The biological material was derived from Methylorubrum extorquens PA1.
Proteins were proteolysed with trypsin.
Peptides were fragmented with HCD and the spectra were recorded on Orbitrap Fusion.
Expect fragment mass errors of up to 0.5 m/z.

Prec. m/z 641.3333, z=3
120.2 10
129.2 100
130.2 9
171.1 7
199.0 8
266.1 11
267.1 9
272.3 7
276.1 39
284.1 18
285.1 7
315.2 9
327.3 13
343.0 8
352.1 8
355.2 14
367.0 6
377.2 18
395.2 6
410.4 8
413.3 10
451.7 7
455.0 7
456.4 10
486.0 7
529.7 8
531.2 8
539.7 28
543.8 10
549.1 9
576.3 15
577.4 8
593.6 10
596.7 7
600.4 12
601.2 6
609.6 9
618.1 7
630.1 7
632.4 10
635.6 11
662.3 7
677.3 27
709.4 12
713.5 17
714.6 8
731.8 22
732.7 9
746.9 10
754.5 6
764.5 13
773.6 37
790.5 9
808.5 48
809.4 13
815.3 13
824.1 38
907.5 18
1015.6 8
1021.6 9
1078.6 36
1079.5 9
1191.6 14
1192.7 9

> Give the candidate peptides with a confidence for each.
FKTPSGIIGNVMTYEHK - secure, 99%

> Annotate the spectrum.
{"y1-H2O": 129.2, "y6": 808.5, "b2": 276.1, "y15(2+)": 824.1, "y14(2+)": 773.6, "y9": 1078.6, "y9(2+)": 539.7, "y5": 677.3, "b3": 377.2, "y2": 284.1, "y7": 907.5, "b7-H2O": 713.5, "y4": 576.3, "y10": 1191.6, "y6 13C": 809.4, "y14-H2O(2+)": 764.5, "b6-H2O": 600.4, "precursor-H2O(3+)": 635.6, "y3": 413.3, "immonium F": 120.2, "b4-H2O": 456.4, "y10 13C": 1192.7, "y8": 1021.6, "y9 13C": 1079.5, "b7-H2O 13C": 714.6, "b10": 1015.6, "y3-H2O": 395.2}

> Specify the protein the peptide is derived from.
Putative PQQ-linked dehydrogenase (TK0001_4166, A0A2N9ATZ4), residues 533 to 549 (shared; other genes: 2).